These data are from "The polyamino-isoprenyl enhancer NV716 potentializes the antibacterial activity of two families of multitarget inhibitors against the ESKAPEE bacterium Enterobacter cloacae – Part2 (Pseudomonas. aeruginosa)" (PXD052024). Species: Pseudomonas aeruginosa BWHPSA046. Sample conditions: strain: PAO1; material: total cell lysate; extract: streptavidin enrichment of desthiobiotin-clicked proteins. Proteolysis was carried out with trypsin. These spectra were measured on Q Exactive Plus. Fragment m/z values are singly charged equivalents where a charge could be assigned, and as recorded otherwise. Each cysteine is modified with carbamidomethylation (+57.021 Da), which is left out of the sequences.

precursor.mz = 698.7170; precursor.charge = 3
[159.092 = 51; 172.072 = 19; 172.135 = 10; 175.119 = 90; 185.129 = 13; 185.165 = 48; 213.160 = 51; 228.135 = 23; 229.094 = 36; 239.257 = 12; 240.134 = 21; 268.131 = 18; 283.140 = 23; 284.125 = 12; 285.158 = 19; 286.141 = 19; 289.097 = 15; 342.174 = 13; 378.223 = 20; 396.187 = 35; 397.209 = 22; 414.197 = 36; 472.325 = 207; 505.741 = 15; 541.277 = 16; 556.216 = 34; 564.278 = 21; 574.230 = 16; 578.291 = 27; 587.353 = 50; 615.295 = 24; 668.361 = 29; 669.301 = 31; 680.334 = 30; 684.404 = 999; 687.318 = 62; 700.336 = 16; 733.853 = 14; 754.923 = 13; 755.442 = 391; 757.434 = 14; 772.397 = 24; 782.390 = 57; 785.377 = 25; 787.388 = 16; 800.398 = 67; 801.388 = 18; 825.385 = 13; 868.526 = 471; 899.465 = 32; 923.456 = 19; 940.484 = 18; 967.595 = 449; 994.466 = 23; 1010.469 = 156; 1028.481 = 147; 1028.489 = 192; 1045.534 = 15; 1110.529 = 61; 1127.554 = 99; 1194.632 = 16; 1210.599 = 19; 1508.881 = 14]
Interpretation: EGVQCLIGNGVVLAPDALLR - very high
Modifications: only the fixed ones; Explained intensity: 83%; Backbone bonds with an ion: 13 of 19; Protein match: Adenylosuccinate synthetase (purA, Q9HUM6); Position in protein: 63-82; Species: Pseudomonas aeruginosa; Observed mass: 2093.129 Da
Interpreted peaks: int(GN) 172.072; y1 175.119; int(LA) 185.129; int(VL-CO) 185.165; int(VL) 213.160; int(VQ) 228.135; int(GNG) 229.094; b3-H2O 268.131; int(APD) 284.125; int(GVQ) 285.158; b3 286.141; int(QC) 289.097; y7++ 378.223; b4-H2O 396.187; int(LAPD) 397.209; b4 414.197; y4 472.325; b5-H2O 556.216; b5 574.230; y5 587.353; b6-H2O 669.301; y6 684.404; b6 687.318; y7 755.442; b7-H2O 782.390; b7 800.398; y8 868.526; y9 967.595; b10-H2O 1010.469; b10 1028.481; b11-NH3 1110.529; b11 1127.554